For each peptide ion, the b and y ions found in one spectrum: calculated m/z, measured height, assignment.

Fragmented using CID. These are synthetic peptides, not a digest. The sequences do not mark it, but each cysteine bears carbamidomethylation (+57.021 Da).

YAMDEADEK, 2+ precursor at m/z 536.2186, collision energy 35
235.11	28	b2
276.16	8	y2
366.15	3	b3
391.18	3	y3
419.17	8	y7++
462.22	6	y4
481.18	6	b4
591.26	8	y5
610.22	3	b5
681.25	2	b6
706.29	30	y6
796.28	15	b7
837.33	100	y7
908.37	12	y8
925.32	2	b8

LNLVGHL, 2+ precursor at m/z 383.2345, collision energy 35
228.13	58	b2
269.16	5	y2
269.67	5	y5++
317.69	3	b6++
326.18	56	y3
341.22	29	b3
425.25	57	y4
440.29	10	b4
538.33	100	y5
634.37	2	b6
652.38	13	y6

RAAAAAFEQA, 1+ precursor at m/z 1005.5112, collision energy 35
370.22	2	b4
441.26	4	b5
512.29	4	b6
659.36	10	b7
778.37	1	y8
788.40	100	b8
916.46	27	b9

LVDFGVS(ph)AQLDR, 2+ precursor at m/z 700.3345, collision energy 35
213.16	8	b2
290.15	17	y2
328.19	39	b3
385.17	3	y6++
403.23	38	y3
434.70	2	y7++
463.21	6	y8++
475.26	20	b4
531.29	34	y4
532.28	27	b5
536.74	24	y9++
594.26	62	y10++
602.33	31	y5
631.34	58	b6
643.79	19	y11++
769.32	100	y6
798.34	1	b7
868.39	16	y7
869.38	8	b8
925.41	53	y8
997.44	11	b9
1072.48	37	y9
1110.52	6	b10
1187.51	49	y10
1225.55	6	b11
1286.58	3	y11

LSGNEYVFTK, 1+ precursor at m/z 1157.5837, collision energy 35
372.19	3	b4
395.23	45	y3
494.30	73	y4
501.23	18	b5
657.36	100	y5
664.29	30	b6
763.36	71	b7
786.40	21	y6
900.45	16	y7
910.43	48	b8
957.47	96	y8
1011.48	31	b9
1044.50	26	y9

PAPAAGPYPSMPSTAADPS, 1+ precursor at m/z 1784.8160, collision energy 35
725.36	7	b8
745.34	4	y8
822.41	1	b9
909.45	3	b10
1040.49	22	b11
1060.46	13	y11
1224.57	2	b13
1320.58	6	y13
1325.62	2	b14
1377.60	13	y14
1396.66	8	b15
1448.64	5	y15
1467.69	8	b16
1582.72	100	b17
1616.73	31	y17

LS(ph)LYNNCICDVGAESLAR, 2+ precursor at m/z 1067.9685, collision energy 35
359.24	2	y3
446.27	19	y4
459.24	3	y9++
557.24	5	b4
575.31	14	y5
646.35	11	y6
671.28	4	b5
703.37	100	y7
785.32	3	b6
789.85	3	y14++
802.44	35	y8
871.39	7	y15++
917.47	24	y9
927.93	3	y16++
945.35	2	b7
1077.50	49	y10
1190.58	22	y11
1218.47	4	b9
1333.50	7	b10
1350.61	18	y12
1432.56	2	b11
1464.66	17	y13
1560.62	2	b13
1578.70	16	y14
1689.66	2	b14
1741.76	4	y15
1960.82	1	b17

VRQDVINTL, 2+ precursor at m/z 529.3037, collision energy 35
233.15	19	y2
256.18	2	b2
347.19	21	y3
384.24	1	b3
413.23	3	b7++
460.28	17	y4
463.76	100	b8++
499.26	2	b4
559.34	1	y5
598.33	34	b5
711.41	55	b6
802.43	2	y7
825.46	36	b7
926.51	6	b8

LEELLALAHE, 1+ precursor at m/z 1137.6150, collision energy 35
356.16	7	y3
372.18	5	b3
469.24	15	y4
485.26	4	b4
540.28	26	y5
598.34	3	b5
653.36	14	y6
669.38	36	b6
766.45	12	y7
782.47	34	b7
853.50	46	b8
895.49	16	y8
990.56	100	b9
1024.53	3	y9

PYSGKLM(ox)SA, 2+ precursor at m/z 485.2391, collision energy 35
177.09	2	y2
261.12	27	b2
324.12	1	y3
348.16	8	b3
397.20	7	b7++
405.18	2	b4
437.21	4	y4
440.72	10	b8++
533.27	2	b5
565.30	1	y5
622.32	10	y6
646.36	2	b6
709.35	100	y7
793.39	4	b7
872.42	16	y8

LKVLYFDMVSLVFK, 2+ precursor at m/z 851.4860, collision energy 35
242.19	4	b2
294.18	9	y2
341.25	16	b3
393.25	7	y3
412.24	1	y7++
440.25	2	b7++
454.34	15	b4
469.75	2	y8++
505.77	5	b8++
506.33	10	y4
543.29	2	y9++
555.31	5	b9++
593.37	28	y5
598.82	7	b10++
617.40	25	b5
624.82	4	y10++
655.36	2	b11++
681.36	4	y11++
692.43	12	y6
704.90	5	b12++
730.90	9	y12++
764.47	29	b6
778.43	13	b13++
794.94	41	y13++
823.47	54	y7
879.50	16	b7
938.50	41	y8
1010.54	11	b8
1085.57	100	y9
1109.61	22	b9
1196.64	11	b10
1248.63	99	y10
1309.72	15	b11
1361.72	64	y11
1408.79	27	b12
1460.79	64	y12
1555.86	9	b13

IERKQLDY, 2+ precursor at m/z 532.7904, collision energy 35
182.08	3	y1
243.13	4	b2
297.11	8	y2
328.20	4	b5++
384.74	15	b6++
399.24	6	b3
410.19	2	y3
411.73	30	y6++
442.25	100	b7++
476.25	5	y7++
527.33	3	b4
655.39	13	b5
666.35	2	y5
768.47	13	b6
822.45	4	y6
883.50	3	b7
951.49	1	y7

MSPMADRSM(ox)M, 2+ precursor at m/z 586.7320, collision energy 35
219.08	1	b2
384.13	1	y3
447.17	1	b4
477.70	100	y8++
512.21	8	b9++
518.21	2	b5
521.21	3	y9++
540.23	2	y4
655.25	3	y5
726.29	5	y6
789.34	2	b7
857.33	1	y7
876.37	1	b8
954.38	5	y8